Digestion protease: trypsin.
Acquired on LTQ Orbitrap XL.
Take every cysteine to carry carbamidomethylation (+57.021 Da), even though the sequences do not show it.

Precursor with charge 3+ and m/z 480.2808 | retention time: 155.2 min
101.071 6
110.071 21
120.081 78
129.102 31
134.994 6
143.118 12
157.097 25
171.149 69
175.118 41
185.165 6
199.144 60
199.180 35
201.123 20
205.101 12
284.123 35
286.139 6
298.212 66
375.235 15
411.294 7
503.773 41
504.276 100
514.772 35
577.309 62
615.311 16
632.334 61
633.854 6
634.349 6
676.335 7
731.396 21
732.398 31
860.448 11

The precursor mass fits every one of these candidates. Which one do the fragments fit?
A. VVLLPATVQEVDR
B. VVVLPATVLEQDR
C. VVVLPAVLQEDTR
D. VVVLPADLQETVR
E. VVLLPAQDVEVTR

VVVLPADLQETVR (D).

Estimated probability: 99%
Peaks accounted for:
ion	m/z
y4+	504.276
a2+	171.149
b3+	298.212
y5+	632.334
b2+	199.144
y1+	175.118
y9++	514.772
internal-PAD	284.123
internal-TV	201.123
y5-NH3+	615.311
y3+	375.235
y7+	860.448
b4+	411.294
immonium Q	101.071